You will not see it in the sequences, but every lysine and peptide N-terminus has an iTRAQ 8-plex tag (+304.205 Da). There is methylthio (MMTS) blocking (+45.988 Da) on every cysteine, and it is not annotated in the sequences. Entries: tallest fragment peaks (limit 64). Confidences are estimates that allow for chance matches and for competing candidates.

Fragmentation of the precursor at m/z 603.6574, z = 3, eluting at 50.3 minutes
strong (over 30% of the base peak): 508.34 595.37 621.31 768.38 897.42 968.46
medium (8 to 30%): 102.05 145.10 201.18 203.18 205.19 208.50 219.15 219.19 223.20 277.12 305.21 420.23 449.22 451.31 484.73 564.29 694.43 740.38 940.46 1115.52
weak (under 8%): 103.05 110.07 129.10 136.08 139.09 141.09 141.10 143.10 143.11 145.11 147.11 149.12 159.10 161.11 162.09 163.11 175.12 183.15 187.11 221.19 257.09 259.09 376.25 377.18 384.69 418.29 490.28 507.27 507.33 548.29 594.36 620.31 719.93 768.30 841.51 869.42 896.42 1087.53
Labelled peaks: 451.31 (y1), 508.34 (y2), 595.37 (y3), 694.43 (y4), 841.51 (y5), 420.23 (b1), 507.27 (b2), 564.29 (b3), 621.31 (b4), 768.38 (b5), 897.42 (b6), 968.46 (b7), 1115.52 (b8), 740.38 (a5), 869.42 (a6), 940.46 (a7), 1087.53 (a8), 187.11 (int(VS)), 277.12 (int(FE)), 102.05 (imm E)
ID: DSGGFEAFVSGK
Probability: 0.99
PTMs: only the fixed ones
Precursor error: -3.4 ppm
Share of listed intensity explained: 65%
Observed mass: 1807.950 Da

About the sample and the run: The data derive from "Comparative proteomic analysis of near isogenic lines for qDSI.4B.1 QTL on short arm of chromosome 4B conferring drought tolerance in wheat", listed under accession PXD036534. Species of origin: Triticum aestivum. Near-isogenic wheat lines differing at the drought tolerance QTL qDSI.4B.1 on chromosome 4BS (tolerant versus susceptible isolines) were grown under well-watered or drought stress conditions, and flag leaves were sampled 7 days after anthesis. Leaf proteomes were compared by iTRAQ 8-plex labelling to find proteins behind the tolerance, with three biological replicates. Peptides were produced with trypsin as the protease. Mass spectrometer used: Q Exactive HF.